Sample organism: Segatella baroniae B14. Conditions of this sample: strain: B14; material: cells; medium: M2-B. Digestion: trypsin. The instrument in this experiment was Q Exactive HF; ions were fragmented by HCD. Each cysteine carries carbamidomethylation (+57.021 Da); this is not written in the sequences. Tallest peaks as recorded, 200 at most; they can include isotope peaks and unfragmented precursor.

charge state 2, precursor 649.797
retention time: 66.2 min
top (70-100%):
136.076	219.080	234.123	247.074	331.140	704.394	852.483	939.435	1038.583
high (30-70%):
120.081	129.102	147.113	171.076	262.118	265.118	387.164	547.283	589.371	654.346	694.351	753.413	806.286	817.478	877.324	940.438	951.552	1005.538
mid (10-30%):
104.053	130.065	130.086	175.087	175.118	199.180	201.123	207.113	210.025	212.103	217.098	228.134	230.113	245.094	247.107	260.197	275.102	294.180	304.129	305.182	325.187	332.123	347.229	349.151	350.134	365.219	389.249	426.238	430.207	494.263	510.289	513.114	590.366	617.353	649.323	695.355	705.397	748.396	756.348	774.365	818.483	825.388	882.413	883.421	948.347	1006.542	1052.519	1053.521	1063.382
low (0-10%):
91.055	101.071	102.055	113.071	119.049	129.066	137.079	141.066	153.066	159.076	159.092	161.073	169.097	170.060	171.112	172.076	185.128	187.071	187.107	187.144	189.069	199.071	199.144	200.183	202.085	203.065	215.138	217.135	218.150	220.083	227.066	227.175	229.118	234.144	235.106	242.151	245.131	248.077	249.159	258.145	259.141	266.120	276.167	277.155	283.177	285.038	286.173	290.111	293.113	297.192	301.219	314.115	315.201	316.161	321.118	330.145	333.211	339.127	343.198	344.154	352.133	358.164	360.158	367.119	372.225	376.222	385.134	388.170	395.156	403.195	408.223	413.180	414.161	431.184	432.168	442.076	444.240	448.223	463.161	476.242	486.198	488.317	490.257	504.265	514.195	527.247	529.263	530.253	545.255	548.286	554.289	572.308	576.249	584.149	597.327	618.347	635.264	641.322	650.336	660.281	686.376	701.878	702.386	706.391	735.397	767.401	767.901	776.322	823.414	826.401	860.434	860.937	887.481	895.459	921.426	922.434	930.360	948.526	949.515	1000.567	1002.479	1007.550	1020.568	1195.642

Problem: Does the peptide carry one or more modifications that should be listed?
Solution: No modifications to list.

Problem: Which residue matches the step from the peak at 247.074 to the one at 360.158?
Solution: The separation is 113.084, consistent with leucine or isoleucine (L/I) at residue mass 113.084.

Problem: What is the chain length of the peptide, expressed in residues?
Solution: Residue count: 13.

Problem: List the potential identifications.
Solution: DMLGGMFGNASAK
Estimated probability: 99%
Alternative assignments: none found

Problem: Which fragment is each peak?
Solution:
| m/z | ion |
|---|---|
| 104.053 | immonium M |
| 120.081 | immonium F |
| 129.102 | y1-H2O+ |
| 130.086 | y1-NH3+ |
| 147.113 | y1+ |
| 201.123 | y2-NH3+ |
| 212.103 | int(ASA-H2O) |
| 218.150 | y2+ |
| 219.080 | a2+ |
| 220.083 | a2+ isotope |
| 228.134 | int(LGG) |
| 230.113 | int(ASA) |
| 247.074 | b2+ |
| 248.077 | b2+ isotope |
| 305.182 | y3+ |
| 344.154 | int(NASA) |
| 360.158 | b3+ |
| 376.222 | y4+ |
| 490.257 | y5+ |
| 530.253 | y6-NH3+ |
| 547.283 | y6+ |
| 548.286 | y6+ isotope |
| 694.351 | y7+ |
| 695.355 | y7+ isotope |
| 825.388 | y8+ |
| 882.413 | y9+ |
| 883.421 | y9+ isotope |
| 921.426 | y10-H2O+ |
| 922.434 | y10-H2O+ isotope |
| 939.435 | y10+ |
| 940.438 | y10+ isotope |
| 1052.519 | y11+ |
| 1053.521 | y11+ isotope |
Probable co-eluting peptide: NFSVVVGSYSLK, 2+, precursor 650.35. Ions: y2+ 260.197, b2+ 262.118, y3+ 347.229, b3+ 349.151, y4+ 510.289, y5+ 597.327, y6+ 654.346, y7+ 753.413, y8+ 852.483, y9+ 951.552, y10+ 1038.583